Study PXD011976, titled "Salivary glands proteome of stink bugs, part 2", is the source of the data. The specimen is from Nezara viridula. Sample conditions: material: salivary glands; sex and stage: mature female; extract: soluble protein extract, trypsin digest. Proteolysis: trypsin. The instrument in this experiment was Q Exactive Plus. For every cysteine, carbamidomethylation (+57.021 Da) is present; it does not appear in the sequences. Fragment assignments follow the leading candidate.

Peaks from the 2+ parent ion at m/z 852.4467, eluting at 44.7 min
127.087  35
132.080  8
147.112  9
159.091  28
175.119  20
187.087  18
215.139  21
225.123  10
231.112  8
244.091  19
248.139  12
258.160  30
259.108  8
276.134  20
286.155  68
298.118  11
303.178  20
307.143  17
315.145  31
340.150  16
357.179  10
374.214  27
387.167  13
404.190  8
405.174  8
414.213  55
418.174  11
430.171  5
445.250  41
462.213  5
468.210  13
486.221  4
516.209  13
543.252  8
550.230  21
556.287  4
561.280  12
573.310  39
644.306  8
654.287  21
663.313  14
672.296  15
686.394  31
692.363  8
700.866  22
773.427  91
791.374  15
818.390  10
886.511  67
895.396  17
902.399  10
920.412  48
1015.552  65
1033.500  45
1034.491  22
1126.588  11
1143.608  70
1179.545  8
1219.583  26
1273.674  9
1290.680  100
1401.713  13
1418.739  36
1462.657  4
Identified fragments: 175.119 (y(1)), 303.178 (y(2)), 374.214 (y(3)), 445.250 (y(4)), 573.310 (y(5)), 686.394 (y(6)), 773.427 (y(7)), 886.511 (y(8)), 1015.552 (y(9)), 1143.608 (y(10)), 1290.680 (y(11)), 1418.739 (y(12)), 286.155 (b(2)), 414.213 (b(3)), 561.280 (b(4)), 818.390 (b(6)), 1401.713 (b(12)), 556.287 (y(5)-17), 1126.588 (y(10)-17), 700.866 (y(12)-18^2), 258.160 (a(2)), 248.139 (internal QF-28), 276.134 (internal QF), 315.145 (internal WQ), 387.167 (internal FQE-18), 404.190 (internal QFQ), 405.174 (internal FQE), 462.213 (internal WQF), 159.091 (Imm-W)
Ranking: {"VWQFQELSLQAAQR": 0.99}
Calculated monoisotopic mass: 1702.8791 Da
Intensity explained: 64%
Bond coverage: 12 of 13
From protein: UDP-glucose:glycoprotein glucosyltransferase (NEZAVI_LOCUS8455, A0A9P0HBH6)
Protein's organism: Nezara viridula
Precursor neutral mass: 1702.879 Da